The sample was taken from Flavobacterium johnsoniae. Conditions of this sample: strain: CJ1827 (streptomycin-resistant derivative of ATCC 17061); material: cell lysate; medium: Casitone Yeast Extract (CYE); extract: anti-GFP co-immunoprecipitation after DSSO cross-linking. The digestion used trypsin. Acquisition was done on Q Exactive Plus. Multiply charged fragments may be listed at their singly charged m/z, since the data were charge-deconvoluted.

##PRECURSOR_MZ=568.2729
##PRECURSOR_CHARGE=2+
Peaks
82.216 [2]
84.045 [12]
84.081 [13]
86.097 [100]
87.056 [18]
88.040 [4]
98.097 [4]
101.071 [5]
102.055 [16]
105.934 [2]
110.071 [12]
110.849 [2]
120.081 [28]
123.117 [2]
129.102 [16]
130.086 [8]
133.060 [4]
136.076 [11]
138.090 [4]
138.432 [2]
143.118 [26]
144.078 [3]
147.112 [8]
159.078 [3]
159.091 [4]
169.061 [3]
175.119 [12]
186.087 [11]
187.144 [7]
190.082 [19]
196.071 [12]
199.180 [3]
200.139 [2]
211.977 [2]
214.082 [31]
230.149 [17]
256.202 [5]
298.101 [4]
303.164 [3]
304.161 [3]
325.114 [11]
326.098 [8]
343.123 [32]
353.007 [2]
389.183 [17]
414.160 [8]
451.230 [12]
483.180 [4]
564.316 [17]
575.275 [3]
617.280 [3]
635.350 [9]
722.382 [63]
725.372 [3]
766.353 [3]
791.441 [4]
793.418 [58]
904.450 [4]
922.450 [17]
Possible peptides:
* (fo)-NAEASALFER - likely, 80%
Fragment annotation:
84.045,imm E-H2O
86.097,imm L/I
87.056,imm N
102.055,imm E
120.081,imm F
159.078,int(AS)
175.119,y1+
186.087,a2+
196.071,b2-H2O+
214.082,b2+
304.161,y2+
325.114,b3-H2O+
326.098,b3-NH3+
343.123,b3+
414.160,b4+
451.230,y3+
483.180,b5-H2O+
564.316,y4+
635.350,y5+
722.382,y6+
793.418,y7+
904.450,y8-H2O+